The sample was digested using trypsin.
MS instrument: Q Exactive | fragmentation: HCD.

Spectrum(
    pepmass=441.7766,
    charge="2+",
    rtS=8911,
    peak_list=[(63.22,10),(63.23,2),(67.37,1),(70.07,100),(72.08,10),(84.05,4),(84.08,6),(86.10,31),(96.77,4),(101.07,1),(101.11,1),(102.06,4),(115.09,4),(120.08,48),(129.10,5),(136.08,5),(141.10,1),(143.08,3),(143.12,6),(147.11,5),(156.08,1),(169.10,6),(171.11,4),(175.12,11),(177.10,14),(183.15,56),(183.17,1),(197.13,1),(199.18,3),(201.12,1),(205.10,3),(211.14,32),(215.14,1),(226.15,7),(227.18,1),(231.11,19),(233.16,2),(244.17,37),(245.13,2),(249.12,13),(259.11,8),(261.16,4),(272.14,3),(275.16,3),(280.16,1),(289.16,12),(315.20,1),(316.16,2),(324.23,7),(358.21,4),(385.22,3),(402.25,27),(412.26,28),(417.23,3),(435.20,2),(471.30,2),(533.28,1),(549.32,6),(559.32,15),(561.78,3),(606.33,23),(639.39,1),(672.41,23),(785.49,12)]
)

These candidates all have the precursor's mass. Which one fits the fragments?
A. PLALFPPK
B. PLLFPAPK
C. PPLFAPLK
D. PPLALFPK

Best fit: B
Totals of matched b and y ions: 6 for A, 11 for B, 2 for C and 4 for D.

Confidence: near certain, 99%
Marked peaks: imm(P) 70.07; a2 183.15; imm(F) 120.08; y2 244.17; b2 211.14; imm(L/I) 86.10; y4 412.26; y6 672.41; y5 559.32; y7 785.49; b3 324.23; y2-H2O 226.15; imm(K-NH3) 84.08; PA internal 169.10; y1-H2O 129.10; y1 147.11; LF internal 261.16; LFP internal 358.21; LL-CO internal 199.18; LF-CO internal 233.16; FPA internal 316.16; b4 471.30; FP internal 245.13; y3 315.20; b6 639.39; imm(K) 101.11; PA-CO internal 141.10; LL internal 227.18